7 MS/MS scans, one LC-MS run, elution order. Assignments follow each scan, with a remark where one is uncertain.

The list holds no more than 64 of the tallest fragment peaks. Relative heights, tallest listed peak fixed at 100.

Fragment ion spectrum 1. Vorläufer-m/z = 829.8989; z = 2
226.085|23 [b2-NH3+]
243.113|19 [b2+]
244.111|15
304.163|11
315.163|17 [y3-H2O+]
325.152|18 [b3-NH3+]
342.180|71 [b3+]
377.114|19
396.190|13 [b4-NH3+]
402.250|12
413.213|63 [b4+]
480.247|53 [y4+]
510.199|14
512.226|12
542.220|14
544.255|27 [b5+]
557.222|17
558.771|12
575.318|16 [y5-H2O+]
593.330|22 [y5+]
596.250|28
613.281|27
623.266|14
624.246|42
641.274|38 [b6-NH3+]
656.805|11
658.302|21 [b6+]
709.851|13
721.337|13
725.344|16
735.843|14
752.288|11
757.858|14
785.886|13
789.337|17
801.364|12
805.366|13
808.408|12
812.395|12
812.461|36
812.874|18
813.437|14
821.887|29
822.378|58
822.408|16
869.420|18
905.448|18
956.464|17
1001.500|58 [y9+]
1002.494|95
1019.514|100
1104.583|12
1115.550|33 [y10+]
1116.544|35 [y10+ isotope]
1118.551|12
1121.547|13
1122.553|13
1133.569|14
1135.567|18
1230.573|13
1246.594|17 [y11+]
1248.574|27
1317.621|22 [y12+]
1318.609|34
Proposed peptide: NQVAMNPNNT[-18.0106]IFDAK 0.70

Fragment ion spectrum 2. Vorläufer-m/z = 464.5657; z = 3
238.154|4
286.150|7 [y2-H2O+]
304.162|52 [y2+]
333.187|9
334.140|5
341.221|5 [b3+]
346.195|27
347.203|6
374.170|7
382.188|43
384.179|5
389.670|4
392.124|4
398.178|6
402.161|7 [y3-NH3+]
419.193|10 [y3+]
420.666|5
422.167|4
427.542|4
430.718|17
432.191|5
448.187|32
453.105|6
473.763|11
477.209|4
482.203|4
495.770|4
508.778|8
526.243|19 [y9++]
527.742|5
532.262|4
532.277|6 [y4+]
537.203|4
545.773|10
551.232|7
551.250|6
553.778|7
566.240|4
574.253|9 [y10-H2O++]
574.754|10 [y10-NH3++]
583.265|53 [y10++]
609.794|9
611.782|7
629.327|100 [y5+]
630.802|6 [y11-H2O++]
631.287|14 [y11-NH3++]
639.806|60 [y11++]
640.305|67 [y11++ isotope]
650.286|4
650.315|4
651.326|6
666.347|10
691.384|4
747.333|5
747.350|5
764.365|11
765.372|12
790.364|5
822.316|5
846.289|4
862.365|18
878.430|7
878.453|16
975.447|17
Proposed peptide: IINVIGDPIDER, carrying a calcium ion in place of two protons (+37.947 Da) at an undetermined site 0.90

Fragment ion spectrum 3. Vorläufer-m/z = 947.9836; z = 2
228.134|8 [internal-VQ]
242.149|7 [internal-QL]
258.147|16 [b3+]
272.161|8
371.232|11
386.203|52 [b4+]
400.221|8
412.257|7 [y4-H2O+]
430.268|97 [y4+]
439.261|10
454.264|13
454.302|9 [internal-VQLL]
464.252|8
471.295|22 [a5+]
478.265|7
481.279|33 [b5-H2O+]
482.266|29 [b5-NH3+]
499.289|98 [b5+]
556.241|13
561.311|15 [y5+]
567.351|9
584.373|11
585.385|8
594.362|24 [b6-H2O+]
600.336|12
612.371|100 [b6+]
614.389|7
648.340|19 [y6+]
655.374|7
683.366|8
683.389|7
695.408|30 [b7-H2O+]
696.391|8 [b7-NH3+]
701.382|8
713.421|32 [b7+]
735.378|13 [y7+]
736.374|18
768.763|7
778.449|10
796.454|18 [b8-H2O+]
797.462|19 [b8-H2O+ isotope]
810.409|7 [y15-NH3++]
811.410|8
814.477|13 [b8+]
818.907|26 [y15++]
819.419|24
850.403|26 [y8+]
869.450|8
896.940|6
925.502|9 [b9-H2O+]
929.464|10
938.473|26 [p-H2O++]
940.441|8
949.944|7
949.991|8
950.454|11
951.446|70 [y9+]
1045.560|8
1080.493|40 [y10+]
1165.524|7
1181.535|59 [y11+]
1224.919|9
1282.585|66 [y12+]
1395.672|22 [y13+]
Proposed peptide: SAVQLLTTQ[+0.9840]TDSSMPSVK via the M+1 peak 0.90

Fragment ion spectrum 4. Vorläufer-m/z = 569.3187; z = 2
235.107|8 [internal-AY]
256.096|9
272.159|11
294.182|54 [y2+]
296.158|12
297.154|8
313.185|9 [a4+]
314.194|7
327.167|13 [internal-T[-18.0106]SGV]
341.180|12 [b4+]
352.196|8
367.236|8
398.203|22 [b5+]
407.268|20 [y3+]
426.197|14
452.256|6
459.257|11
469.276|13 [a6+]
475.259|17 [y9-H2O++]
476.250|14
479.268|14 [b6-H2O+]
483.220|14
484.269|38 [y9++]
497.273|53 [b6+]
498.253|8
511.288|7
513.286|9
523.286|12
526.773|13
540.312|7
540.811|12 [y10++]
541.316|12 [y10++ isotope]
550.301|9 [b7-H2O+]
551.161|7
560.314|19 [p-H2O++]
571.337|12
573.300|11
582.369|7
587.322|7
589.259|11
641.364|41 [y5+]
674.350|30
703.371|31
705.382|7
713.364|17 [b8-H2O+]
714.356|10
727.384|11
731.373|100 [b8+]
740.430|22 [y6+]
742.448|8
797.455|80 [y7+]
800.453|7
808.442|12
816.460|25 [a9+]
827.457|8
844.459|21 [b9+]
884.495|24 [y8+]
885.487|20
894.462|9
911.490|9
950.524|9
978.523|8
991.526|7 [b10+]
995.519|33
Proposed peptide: GLT[-18.0106]SGVAYLFK 0.80 or GLTS[-18.0106]GVAYLFK 0.05
Localization is not certain.

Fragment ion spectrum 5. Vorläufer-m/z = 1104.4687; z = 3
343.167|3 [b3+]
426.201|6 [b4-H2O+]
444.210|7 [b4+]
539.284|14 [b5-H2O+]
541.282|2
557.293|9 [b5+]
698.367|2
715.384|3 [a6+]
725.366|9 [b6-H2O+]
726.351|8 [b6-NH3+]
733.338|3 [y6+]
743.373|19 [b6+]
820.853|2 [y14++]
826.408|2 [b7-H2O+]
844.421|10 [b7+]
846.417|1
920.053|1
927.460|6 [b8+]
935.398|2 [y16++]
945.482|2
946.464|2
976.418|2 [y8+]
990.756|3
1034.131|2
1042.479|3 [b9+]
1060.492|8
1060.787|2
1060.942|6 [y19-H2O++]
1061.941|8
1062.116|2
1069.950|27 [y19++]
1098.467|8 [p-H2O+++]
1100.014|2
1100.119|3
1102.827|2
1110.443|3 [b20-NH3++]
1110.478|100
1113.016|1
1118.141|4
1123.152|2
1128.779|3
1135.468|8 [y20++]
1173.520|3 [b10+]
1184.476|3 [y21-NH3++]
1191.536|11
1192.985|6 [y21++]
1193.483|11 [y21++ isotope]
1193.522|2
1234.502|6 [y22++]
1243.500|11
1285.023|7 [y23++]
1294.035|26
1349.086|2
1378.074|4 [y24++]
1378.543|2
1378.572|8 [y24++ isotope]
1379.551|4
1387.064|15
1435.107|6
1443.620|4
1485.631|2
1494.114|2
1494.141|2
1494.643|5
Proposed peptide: DNLTLWTT[-18.0106]DMPGDNDNAHNEVQDVDDEQK 0.25 or DNLTLWTTDMPGD[-18.0106]NDNAHNEVQDVDDEQK 0.05
Localization is not certain.

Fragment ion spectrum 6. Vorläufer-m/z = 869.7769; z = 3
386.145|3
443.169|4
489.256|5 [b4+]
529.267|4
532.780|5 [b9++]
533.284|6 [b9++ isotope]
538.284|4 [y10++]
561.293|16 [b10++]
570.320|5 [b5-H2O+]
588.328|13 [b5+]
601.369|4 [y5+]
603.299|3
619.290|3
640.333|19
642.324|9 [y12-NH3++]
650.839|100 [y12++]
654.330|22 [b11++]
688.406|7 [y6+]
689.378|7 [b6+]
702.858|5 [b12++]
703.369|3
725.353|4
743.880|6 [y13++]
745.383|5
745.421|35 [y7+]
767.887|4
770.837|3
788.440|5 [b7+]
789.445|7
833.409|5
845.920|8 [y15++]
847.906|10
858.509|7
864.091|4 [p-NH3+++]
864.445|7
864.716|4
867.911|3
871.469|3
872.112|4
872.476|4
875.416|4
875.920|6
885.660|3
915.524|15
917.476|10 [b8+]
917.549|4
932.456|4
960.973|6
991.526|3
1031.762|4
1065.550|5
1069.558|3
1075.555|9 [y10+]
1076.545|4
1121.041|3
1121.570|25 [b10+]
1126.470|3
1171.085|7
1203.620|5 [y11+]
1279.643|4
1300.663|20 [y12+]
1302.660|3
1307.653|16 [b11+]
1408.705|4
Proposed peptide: THHLVTVEFGWPQC[+71.0371]GVGSEIIAR 0.60

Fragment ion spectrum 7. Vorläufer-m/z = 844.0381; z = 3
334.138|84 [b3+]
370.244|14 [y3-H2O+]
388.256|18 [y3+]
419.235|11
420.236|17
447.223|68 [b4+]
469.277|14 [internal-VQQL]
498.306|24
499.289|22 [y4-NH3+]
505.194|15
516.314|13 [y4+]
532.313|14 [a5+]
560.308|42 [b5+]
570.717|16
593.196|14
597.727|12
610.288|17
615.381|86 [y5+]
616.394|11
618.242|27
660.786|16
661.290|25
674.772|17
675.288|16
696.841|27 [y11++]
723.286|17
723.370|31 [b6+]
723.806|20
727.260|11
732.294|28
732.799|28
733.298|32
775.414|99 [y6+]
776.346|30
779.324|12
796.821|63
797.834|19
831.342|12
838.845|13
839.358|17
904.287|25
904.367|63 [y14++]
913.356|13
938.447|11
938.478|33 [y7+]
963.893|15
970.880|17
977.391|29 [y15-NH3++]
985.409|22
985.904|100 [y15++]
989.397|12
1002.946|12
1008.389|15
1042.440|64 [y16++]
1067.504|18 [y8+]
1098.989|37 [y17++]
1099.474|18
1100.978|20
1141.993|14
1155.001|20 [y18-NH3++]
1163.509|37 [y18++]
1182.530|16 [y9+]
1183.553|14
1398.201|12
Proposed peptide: GFEIIYM[+15.9949]TEPIDEYC[+57.0215]VQQLK + a calcium ion in place of two protons (+37.947 Da) (site open) 0.90

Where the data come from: Sampled organism(s): Adineta vaga. Recorded for this sample: material: whole animal soluble protein extract. Proteins were digested with trypsin. The spectra were recorded on timsTOF Pro.